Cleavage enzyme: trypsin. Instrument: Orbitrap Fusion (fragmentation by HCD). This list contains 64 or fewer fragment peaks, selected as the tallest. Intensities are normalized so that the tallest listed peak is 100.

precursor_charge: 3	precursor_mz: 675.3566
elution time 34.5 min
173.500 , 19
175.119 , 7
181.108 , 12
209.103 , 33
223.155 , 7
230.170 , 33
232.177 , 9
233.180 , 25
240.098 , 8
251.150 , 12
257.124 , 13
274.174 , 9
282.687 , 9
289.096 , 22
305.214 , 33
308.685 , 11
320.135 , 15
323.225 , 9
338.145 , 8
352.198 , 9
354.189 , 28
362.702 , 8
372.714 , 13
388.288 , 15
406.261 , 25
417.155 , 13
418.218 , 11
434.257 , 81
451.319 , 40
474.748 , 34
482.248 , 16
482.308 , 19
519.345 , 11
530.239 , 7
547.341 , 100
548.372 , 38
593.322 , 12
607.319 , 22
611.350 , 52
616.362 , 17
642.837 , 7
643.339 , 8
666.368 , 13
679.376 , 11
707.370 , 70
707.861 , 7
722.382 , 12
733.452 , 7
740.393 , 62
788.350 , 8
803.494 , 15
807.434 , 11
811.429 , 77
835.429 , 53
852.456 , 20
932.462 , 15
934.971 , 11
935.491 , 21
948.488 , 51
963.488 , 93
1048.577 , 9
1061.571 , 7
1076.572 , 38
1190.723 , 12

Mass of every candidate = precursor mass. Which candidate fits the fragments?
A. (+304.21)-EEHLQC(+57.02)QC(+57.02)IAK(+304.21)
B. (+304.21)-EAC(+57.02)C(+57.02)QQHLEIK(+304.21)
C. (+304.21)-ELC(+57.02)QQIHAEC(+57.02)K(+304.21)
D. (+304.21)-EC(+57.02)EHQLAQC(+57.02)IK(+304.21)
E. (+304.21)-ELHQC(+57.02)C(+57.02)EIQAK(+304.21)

Selected: C, (+304.21)-ELC(+57.02)QQIHAEC(+57.02)K(+304.21). The b and y ion matches total 2 for A, 2 for B, 15 for C, 2 for D and 3 for E.

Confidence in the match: very strong
Ion assignments: 181.108 internal-HA-CO, 209.103 internal-HA, 223.155 internal-IH-CO, 251.150 internal-IH, 257.124 internal-QQ, 289.096 internal-C(+57.02)Q, 305.214 cleaved tag, 320.135 internal-HAE-H2O, 338.145 internal-HAE, 406.261 a1, 417.155 internal-C(+57.02)QQ, 434.257 b1, 451.319 y1, 474.748 y5^2, 519.345 a2, 530.239 internal-LC(+57.02)QQ, 547.341 b2, 607.319 b7^2, 611.350 y2, 642.837 b8^2, 643.339 b8^2 M+1, 679.376 a3, 707.370 b3, 722.382 y3-H2O, 740.393 y3, 807.434 a4, 811.429 y4, 835.429 b4, 935.491 a5, 948.488 y5, 963.488 b5, 1048.577 a6, 1061.571 y6, 1076.572 b6